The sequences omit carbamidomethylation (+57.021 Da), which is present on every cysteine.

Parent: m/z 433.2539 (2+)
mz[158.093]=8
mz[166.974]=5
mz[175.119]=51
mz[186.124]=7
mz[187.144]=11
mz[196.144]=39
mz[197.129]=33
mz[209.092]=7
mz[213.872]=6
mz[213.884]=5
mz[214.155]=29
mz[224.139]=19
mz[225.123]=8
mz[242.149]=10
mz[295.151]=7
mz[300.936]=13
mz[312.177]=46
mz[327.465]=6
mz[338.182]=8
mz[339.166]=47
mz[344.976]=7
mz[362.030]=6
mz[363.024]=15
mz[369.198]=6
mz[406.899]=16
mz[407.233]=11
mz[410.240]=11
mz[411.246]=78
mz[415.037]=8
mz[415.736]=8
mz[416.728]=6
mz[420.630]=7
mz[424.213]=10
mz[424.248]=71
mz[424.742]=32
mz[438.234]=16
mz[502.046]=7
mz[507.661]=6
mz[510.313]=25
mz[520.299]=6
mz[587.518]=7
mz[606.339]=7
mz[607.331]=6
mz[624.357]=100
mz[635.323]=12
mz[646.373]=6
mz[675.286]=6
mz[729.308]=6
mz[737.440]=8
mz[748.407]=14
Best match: QLNVVHR - very high, 99%
Mods: none | Elemental formula: C37H64N14O10 | Error: +0.3 ppm | Stretches of unproven order: none
Ions assigned:
| m/z | ion |
|---|---|
| 624.357 | y5 |
| 411.246 | y3 |
| 424.248 | parent-18^2 |
| 175.119 | y1 |
| 339.166 | b3-17 |
| 312.177 | y2 |
| 424.742 | parent-17^2 |
| 214.155 | a2 |
| 510.313 | y4 |
| 224.139 | b2-18 |
| 438.234 | b4-17 |
| 242.149 | b2 |
| 225.123 | b2-17 |
| 338.182 | b3-18 |
| 158.093 | y1-17 |
| 737.440 | y6 |
| 295.151 | y2-17 |
| 607.331 | y5-17 |

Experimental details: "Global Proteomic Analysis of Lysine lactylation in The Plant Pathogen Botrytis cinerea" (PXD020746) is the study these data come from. Sample conditions: organism: Botrytis cinerea; strain: B05.10; material: mycelium; genotype: wild type; medium: YEPD; extract: anti-lactyllysine enriched tryptic peptides. Proteins were digested with trypsin. These are HCD spectra acquired on Q Exactive HF.